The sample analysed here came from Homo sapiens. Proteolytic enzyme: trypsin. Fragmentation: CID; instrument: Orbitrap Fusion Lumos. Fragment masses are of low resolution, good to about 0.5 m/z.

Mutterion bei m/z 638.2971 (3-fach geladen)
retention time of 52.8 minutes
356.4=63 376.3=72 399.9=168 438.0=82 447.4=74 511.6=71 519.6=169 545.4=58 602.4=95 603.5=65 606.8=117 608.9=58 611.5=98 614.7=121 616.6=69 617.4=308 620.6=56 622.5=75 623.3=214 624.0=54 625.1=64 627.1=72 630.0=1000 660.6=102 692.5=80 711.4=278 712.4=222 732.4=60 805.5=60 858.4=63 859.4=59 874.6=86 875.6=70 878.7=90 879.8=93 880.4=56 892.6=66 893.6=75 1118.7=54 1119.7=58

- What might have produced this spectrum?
  * [TMT6plex]-YPSDISYM[Oxidation]PSYHAH | 99%

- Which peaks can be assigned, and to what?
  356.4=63 [y6^2+] 376.3=72 [none] 399.9=168 [none] 438.0=82 [none] 447.4=74 [none] 511.6=71 [y8^2+] 519.6=169 [b7-H2O^2+] 545.4=58 [none] 602.4=95 [none] 603.5=65 [none] 606.8=117 [none] 608.9=58 [none] 611.5=98 [y10^2+] 614.7=121 [none] 616.6=69 [none] 617.4=308 [none] 620.6=56 [none] 622.5=75 [none] 623.3=214 [none] 624.0=54 [none] 625.1=64 [none] 627.1=72 [none] 630.0=1000 [none] 660.6=102 [none] 692.5=80 [b4] 711.4=278 [y6] 712.4=222 [none] 732.4=60 [none] 805.5=60 [b5] 858.4=63 [y7] 859.4=59 [none] 874.6=86 [b6-H2O] 875.6=70 [none] 878.7=90 [none] 879.8=93 [b13^2+] 880.4=56 [none] 892.6=66 [b6] 893.6=75 [none] 1118.7=54 [none] 1119.7=58 [none]

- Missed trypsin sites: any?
  Zero missed sites.

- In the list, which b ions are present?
  b4, b5, b6 and b13.

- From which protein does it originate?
  Friend leukemia integration 1 transcription factor (FLI1, Q01543), residues 381 to 394.

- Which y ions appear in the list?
  y6, y7, y8 and y10.